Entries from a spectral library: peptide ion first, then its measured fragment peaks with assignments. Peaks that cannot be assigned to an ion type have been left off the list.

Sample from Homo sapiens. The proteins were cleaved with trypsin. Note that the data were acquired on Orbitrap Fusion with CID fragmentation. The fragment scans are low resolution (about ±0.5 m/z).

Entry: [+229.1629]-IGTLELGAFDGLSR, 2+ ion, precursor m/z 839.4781
(432.22,76) y4
(473.24,17) a3
(743.43,39) b5
(822.36,14) y8
(830.40,45) precursor-H2O 2+
(856.48,17) b6
(935.40,33) y9
(984.60,20) b8
(1064.34,14) y10
(1131.59,15) b9
(1246.62,100) b10
(1303.64,29) b11
(1335.62,27) y13
How sure: strong, 90%

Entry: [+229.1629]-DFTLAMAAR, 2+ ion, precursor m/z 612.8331
(229.10,10) y2-NH3
(300.14,10) y3-NH3
(345.15,51) b1
(492.19,26) b2
(519.22,18) y5
(593.23,25) b3
(603.87,62) precursor-H2O 2+
(632.26,20) y6
(706.38,38) b4
(733.32,28) y7
(777.39,100) b5
(880.34,78) y8
(908.42,56) b6
(979.43,57) b7
(980.56,10) b7 isotope
(1050.54,52) b8
How sure: very strong, 99%

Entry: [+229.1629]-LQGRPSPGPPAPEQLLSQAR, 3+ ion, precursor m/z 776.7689
(461.29,49) y4
(511.89,36) b8 2+
(644.27,36) b11 2+
(654.15,71) y12 2+
(757.60,70) b13 2+
(771.01,63) precursor-H2O 3+
(815.53,32) y7
(821.69,62) b14 2+
(877.86,38) b15 2+
(901.44,100) y17 2+
(934.71,62) b16 2+
(993.83,53) y19 2+
(1041.63,96) y9
(1042.57,70) y9 isotope
(1077.87,35) b19 2+
How sure: very strong, 99%